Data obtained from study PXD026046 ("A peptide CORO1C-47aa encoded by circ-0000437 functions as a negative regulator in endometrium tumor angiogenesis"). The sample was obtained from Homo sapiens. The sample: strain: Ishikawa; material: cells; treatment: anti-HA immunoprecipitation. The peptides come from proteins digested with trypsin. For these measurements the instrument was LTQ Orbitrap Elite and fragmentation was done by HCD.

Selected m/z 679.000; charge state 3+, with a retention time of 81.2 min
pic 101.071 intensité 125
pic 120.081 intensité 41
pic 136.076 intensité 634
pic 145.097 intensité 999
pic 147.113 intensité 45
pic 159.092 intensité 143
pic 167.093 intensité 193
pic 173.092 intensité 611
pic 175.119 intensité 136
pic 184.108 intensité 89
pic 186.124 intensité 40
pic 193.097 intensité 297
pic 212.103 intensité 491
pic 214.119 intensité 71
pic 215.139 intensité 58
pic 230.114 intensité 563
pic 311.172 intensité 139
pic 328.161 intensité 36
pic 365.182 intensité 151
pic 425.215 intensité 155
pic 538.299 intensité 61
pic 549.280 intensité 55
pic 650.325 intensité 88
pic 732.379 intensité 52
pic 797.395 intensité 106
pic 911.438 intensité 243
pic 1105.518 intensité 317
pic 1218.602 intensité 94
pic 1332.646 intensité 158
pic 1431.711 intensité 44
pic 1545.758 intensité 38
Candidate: TAGYPNVNIH[Carbamidomethyl]NFTTSWR
Match confidence: 90%
Other possibilities: none found
Modified residues: carbamidomethylation on H10 | Chemical formula: C91H131N27O27 | Monoisotopic mass: 2033.9708 Da | Bonds covered: 12 of 16 | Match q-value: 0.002 | Protein: Spectrin beta chain, non-erythrocytic 1 (SPTBN1, Q01082) | Protein's organism: Homo sapiens | Order not fixed by the main ion series: T1-A2, Y4-P5, T14-W16
Peak assignments:
pic 101.071 intensité 125 = ?
pic 120.081 intensité 41 = F immonium
pic 136.076 intensité 634 = Y immonium
pic 145.097 intensité 999 = a2
pic 147.113 intensité 45 = ?
pic 159.092 intensité 143 = W immonium
pic 167.093 intensité 193 = ?
pic 173.092 intensité 611 = b2
pic 175.119 intensité 136 = y1
pic 184.108 intensité 89 = ?
pic 186.124 intensité 40 = internal NV-CO
pic 193.097 intensité 297 = ?
pic 212.103 intensité 491 = b3-H2O
pic 214.119 intensité 71 = internal NV
pic 215.139 intensité 58 = ?
pic 230.114 intensité 563 = b3
pic 311.172 intensité 139 = internal PNV
pic 328.161 intensité 36 = internal NVN
pic 365.182 intensité 151 = ?
pic 425.215 intensité 155 = internal PNVN
pic 538.299 intensité 61 = internal PNVNI
pic 549.280 intensité 55 = y4
pic 650.325 intensité 88 = y5
pic 732.379 intensité 52 = internal PNVNIH[Carbamidomethyl]
pic 797.395 intensité 106 = y6
pic 911.438 intensité 243 = y7
pic 1105.518 intensité 317 = y8
pic 1218.602 intensité 94 = y9
pic 1332.646 intensité 158 = y10
pic 1431.711 intensité 44 = y11
pic 1545.758 intensité 38 = y12